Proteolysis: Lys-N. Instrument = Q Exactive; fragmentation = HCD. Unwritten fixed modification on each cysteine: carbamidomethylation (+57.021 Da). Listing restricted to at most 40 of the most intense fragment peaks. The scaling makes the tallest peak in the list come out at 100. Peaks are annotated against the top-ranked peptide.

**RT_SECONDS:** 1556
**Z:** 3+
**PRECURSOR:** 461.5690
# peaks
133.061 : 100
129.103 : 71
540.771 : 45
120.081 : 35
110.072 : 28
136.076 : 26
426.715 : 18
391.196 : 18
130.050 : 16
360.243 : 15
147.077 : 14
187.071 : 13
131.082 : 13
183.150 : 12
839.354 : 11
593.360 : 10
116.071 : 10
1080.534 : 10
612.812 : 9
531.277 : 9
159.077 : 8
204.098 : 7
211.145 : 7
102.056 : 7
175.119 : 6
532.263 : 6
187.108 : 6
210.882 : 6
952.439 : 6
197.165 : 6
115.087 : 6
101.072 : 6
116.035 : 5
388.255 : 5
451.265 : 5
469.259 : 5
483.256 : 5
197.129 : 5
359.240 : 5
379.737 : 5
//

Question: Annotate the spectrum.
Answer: imm. E = 102.06, imm. H = 110.07, y1-NH3 = 116.04, int. SA-CO = 131.08, y1 = 133.06, int. SA = 159.08, y2-NH3 = 187.07, y2 = 204.10, b7++ = 391.20, b8++ = 426.72, b9++ = 483.26, y5 = 531.28, b10++ = 540.77, b10 = 1080.53

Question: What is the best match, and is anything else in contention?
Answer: KLSAEHDALDVAN
Certainty: firm, 99%

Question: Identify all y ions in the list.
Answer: y1, y2 and y5.